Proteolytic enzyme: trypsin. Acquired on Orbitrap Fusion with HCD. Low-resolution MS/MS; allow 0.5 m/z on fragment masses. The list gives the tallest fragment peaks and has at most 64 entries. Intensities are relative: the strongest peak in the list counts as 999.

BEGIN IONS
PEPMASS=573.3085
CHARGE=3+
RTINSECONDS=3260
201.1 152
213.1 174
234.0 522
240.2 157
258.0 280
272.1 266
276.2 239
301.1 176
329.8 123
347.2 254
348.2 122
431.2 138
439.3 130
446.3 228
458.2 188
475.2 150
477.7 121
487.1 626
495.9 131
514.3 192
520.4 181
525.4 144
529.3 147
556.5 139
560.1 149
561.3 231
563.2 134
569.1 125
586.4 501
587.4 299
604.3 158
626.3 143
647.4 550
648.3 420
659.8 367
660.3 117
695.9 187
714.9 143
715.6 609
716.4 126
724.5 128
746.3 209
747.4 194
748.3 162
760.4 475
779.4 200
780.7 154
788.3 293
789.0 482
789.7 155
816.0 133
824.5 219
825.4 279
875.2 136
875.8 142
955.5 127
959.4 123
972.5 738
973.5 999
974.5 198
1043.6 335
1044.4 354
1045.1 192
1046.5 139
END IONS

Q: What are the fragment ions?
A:
234.0,y2
347.2,y3
446.3,y4
647.4,y6
760.4,y7
972.5,y9
487.1,y9(2+)
1043.6,y10
586.4,y11(2+)
659.8,y12(2+)
788.3,y14(2+)
272.1,b3
746.3,b7
955.5,y9-17
529.3,b5-18
825.4,b8-18

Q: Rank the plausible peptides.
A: AAEQFKAPDLSNVISK (very strong)